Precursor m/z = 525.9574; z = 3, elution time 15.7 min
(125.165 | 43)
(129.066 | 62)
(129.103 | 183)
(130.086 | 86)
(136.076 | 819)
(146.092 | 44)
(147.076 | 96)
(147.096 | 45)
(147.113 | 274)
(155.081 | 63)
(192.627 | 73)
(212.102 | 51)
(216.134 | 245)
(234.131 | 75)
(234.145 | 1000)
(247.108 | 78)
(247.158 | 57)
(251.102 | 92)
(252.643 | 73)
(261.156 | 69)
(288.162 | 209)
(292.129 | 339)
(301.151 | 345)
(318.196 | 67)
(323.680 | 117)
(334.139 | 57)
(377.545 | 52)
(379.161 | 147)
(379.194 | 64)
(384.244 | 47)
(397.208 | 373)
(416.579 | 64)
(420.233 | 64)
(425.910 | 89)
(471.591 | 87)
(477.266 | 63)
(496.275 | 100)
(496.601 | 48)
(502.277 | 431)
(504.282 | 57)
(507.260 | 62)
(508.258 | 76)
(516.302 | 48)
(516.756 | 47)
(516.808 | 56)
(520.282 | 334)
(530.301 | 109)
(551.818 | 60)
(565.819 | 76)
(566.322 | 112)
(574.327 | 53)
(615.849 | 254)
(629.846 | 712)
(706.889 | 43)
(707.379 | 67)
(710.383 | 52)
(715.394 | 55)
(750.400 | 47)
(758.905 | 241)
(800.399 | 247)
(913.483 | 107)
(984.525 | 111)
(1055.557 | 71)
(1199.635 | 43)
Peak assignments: 147.076 (y2+) | 301.151 (y4+) | 800.399 (y9+) | 913.483 (y10+) | 984.525 (y11+) | 1055.557 (y12+) | 710.383 (y15++) | 384.244 (b3+) | 192.627 (b3++) | 261.156 (b4++) | 574.327 (b11++) | 715.394 (b14++) | 129.066 (y2-H2O+) | 504.282 (b4-NH3+) | 252.643 (b4-NH3++) | 288.162 (b5-NH3++) | 323.680 (b6-NH3++) | 530.301 (b10-NH3++) | 565.819 (b11-NH3++) | 629.846 (b12-NH3++) | 706.889 (b14-NH3++) | 520.282 (precursor-NH3+++) | 212.102 (int PGG)
Candidates, best first: {"RARHAALGSRAQPGGA": "99%"}
Modifications: none
Molecular formula: C64H110N28O19
Share of listed intensity explained: 34%
Backbone bonds with an ion: 9 of 15
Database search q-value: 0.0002

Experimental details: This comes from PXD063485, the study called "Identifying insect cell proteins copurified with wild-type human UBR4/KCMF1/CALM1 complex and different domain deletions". The material is from Trichoplusia ni. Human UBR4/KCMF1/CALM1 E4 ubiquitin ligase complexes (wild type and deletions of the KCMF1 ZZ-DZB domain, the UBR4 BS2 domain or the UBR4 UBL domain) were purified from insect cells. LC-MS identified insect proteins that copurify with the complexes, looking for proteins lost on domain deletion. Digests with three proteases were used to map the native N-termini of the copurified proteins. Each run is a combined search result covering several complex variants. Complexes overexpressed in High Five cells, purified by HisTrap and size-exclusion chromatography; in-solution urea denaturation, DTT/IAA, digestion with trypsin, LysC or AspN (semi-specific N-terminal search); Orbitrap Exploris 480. Conditions of this sample: strain: High Five cells; material: purified recombinant human UBR4/KCMF1/CALM1 complex with copurified insect proteins; extract: HisTrap affinity and size-exclusion purification. Cleaved with trypsin. Spectra from Orbitrap Exploris 480, fragmentation method HCD.